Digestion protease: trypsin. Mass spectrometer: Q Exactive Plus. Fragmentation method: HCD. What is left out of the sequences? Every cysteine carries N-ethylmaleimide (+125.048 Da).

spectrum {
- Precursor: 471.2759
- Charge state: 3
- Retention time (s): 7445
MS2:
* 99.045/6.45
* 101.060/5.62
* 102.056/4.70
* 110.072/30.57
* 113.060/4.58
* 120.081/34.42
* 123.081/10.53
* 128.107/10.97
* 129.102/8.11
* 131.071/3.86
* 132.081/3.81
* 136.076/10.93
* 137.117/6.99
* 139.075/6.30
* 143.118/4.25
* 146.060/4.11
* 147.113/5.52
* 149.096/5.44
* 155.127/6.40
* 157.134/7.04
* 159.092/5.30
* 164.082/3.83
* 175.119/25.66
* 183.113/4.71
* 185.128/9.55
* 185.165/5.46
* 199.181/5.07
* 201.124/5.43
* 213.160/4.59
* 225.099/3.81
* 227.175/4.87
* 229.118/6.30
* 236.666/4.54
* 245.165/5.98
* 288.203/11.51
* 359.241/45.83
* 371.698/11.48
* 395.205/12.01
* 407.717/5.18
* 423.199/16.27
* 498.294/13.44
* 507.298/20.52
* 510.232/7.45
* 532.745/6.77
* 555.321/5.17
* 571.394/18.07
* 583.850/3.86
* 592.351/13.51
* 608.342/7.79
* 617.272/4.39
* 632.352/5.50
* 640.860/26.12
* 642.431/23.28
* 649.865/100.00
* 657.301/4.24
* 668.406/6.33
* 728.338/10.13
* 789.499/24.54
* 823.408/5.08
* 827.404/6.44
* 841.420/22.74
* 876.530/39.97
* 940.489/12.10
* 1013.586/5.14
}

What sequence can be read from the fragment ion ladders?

For precursor m/z 471.2759 and charge 3+: neutral mass 1410.806 Da.

y series, C-terminal end first, starting from the mass of water plus a proton (19.018):
y1 175.119: +156.101 = R
y2 288.203: +113.084 = L/I
y3 359.241: +71.038 = A
y5 571.394: +212.153 = a gap that fits L/I + V (order open)
y6 642.431: +71.037 = A
y7 789.499: +147.068 = F
y8 876.530: +87.031 = S
y9 1013.586: +137.056 = H
Whole peptide (MH+) minus the last y ion: 398.23 = a gap, not read here

b ladder, starting at 1.007 for a proton, read from the N-terminus:
b2 229.118: +228.111 = a gap that fits D + L/I, or E + V, or M + P (order open)
b(n) 841.420: +612.302 = a gap, not read here
b(n) 940.489: +99.069 = V

The complement of y 1013.586 lies 170.12 from b 229.118: a gap that fits A + V, or G + L/I (order open)
The complement of y 359.241 lies 113.09 from b 940.489: L/I

Partial sequence: <gap 228.111><gap 170.12>HSFAVLALR. Leu and Ile weigh the same, so both are written L.

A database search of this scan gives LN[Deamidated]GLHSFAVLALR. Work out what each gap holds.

LN[Deamidated] accounts for the 228.111 gap (calc. 228.111).
GL accounts for the 170.12 gap (calc. 170.106).
Peptide mass: 1410.798 Da (calculated).

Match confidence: 0.99
Fragment ions: 110.07 imm H, 120.08 imm F, 157.13 int. LA-CO, 175.12 y1, 185.13 int. LA, 185.17 int. VL-CO, 201.12 a2, 213.16 int. VL, 225.10 int. HS, 229.12 b2, 236.67 y4(2+), 288.20 y2, 359.24 y3, 395.21 int. GLHS, 423.20 int. N[Deamidated]GLH, 498.29 y9-H2O(2+), 507.30 y9(2+), 571.39 y5, 592.35 y11(2+), 640.86 y12-H2O(2+), 642.43 y6, 649.87 y12(2+), 789.50 y7, 823.41 b8-H2O, 841.42 b8, 876.53 y8, 940.49 b9, 1013.59 y9